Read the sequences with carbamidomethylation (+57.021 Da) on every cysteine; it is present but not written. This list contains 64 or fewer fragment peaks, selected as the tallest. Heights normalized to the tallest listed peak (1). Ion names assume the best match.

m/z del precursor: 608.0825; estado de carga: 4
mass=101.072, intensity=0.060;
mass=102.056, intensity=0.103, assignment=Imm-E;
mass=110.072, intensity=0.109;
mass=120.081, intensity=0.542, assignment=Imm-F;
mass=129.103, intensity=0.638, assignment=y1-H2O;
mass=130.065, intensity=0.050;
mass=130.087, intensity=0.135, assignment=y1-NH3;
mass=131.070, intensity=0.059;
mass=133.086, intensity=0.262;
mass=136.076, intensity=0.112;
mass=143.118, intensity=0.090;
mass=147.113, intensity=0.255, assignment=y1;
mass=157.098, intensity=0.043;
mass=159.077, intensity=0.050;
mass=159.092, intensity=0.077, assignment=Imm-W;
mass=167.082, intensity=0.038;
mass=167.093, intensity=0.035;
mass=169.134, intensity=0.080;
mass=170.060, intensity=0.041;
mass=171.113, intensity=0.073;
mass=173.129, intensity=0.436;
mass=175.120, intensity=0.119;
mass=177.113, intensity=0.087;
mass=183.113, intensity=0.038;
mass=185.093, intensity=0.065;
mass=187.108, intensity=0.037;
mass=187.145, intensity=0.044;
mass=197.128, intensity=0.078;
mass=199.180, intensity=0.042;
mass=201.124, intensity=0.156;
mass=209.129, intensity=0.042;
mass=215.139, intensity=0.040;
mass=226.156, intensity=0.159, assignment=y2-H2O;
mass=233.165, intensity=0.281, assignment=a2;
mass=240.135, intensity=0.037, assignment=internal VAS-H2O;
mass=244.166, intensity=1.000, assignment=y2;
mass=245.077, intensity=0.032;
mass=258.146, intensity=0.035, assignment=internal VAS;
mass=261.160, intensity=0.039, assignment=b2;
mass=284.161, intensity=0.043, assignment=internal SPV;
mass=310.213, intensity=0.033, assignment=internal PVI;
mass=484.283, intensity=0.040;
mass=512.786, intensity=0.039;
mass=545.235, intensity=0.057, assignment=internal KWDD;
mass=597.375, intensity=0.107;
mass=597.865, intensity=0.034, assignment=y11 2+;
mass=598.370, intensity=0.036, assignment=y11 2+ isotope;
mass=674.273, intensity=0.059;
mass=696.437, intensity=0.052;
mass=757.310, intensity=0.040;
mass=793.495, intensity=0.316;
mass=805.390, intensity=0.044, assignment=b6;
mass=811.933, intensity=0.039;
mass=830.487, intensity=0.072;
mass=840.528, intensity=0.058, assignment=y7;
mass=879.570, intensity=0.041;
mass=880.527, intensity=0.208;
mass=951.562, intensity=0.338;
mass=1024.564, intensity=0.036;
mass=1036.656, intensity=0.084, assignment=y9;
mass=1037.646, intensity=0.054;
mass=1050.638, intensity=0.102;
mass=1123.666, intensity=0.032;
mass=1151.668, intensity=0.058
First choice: FIKWDDETTVASPVILRVDPK
How sure: probable
Modifications: none
Calculated monoisotopic mass: 2428.3002 Da
Protein: 1-phosphatidylinositol 4,5-bisphosphate phosphodiesterase beta-2 (PLCB2, Q00722)
Position in protein: 23-43
Protein's organism: Homo sapiens
Measured neutral mass: 2428.301 Da
Stretches of unproven order: F1-I2, K3-D6, E7-V10, A11-S12, P13-V14, I15-D19

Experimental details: The sample was prepared from Homo sapiens. Primary human peripheral blood mononuclear cells were activated inflammatorily, and some were further treated with dexamethasone to study proteome changes caused by inflammation and counter-regulation by the drug. This dataset holds the cytoplasmic protein fractions of stimulated cells from three donors, each measured in several parts with duplicate injections. Peptides were generated by digestion with trypsin. Fragmentation was carried out by HCD.